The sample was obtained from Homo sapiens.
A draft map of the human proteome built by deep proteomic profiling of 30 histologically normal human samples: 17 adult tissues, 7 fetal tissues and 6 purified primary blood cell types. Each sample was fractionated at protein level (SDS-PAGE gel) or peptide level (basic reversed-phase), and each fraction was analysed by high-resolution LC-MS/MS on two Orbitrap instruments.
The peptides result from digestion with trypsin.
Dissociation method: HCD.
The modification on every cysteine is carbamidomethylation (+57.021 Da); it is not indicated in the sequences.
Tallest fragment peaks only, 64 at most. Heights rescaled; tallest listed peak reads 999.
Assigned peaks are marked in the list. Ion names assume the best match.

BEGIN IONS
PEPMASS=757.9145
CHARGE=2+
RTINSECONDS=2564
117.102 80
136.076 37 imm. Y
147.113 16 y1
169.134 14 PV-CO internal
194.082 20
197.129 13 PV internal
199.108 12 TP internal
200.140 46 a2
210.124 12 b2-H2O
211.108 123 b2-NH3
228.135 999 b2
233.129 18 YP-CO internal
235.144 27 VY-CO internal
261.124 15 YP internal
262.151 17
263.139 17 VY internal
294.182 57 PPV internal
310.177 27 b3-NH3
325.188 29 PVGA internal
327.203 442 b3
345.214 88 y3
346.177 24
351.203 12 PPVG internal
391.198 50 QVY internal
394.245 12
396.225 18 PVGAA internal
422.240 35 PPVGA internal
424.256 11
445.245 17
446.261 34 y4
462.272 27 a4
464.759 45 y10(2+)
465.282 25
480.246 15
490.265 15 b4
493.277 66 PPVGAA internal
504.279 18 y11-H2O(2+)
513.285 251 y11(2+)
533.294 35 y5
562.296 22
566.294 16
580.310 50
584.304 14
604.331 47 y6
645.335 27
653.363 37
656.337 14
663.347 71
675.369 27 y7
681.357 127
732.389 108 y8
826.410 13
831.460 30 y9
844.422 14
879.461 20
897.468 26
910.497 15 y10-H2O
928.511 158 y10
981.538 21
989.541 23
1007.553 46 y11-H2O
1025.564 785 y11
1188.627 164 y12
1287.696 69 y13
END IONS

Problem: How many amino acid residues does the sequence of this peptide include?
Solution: Number of residues: 15.

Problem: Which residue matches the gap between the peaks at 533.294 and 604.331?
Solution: The gap equals 71.037 and corresponds to alanine (A), which has a residue mass of 71.037.

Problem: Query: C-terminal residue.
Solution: K = lysine.

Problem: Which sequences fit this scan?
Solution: VQVYPPVGAASTPTK [0.99]

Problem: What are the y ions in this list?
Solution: y1, y3, y4, y5, y6, y7, y8, y9, y10, y11, y12 and y13.

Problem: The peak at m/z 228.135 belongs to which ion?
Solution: The ion observed at m/z 228.135 is b2. It represents the first 2 residues (VQ), charge 1+.